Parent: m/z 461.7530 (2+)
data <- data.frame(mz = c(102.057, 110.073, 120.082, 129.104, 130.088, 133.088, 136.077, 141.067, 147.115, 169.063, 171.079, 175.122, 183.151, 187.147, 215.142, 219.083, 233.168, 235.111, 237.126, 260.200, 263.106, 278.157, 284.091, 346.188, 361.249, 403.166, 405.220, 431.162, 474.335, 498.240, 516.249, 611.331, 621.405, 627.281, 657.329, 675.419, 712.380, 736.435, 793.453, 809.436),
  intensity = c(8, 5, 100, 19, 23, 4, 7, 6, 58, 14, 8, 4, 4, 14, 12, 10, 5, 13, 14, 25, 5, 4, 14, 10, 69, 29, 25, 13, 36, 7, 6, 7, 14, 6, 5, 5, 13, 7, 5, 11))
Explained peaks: 147.115 is y1, 260.200 is y2, 361.249 is y3, 474.335 is y4, 621.405 is y5, 736.435 is y6, 793.453 is y7, 129.104 is y1-H2O, 130.088 is y1-NH3, 169.063 is b2-H2O, 284.091 is b3-H2O, 431.162 is b4-H2O, 102.057 is a1, 187.147 is int IT-CO, 215.142 is int IT, 235.111 is int DF-CO, 263.106 is int DF, 120.082 is imm F
Candidate: EGDFITIK
Chance of being right: 99%
Also possible: nothing close
Modifications: none; Molecular formula: C42H67N9O14; Calculated mass: 921.4807 Da; Precursor error: +11.6 ppm; Matched intensity: 70%; Bonds covered: 7 of 7; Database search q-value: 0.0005; Precursor neutral mass: 921.491 Da

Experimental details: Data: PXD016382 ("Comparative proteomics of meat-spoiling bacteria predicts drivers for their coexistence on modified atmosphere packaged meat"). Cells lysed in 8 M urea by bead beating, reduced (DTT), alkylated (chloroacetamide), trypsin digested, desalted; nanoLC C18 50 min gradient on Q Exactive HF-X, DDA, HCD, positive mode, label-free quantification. Recorded for this sample: material: bacterial cells; medium: meat simulation medium; time: exponential growth phase. Proteins were proteolysed with trypsin. How were the spectra acquired? On Q Exactive HF-X, using HCD.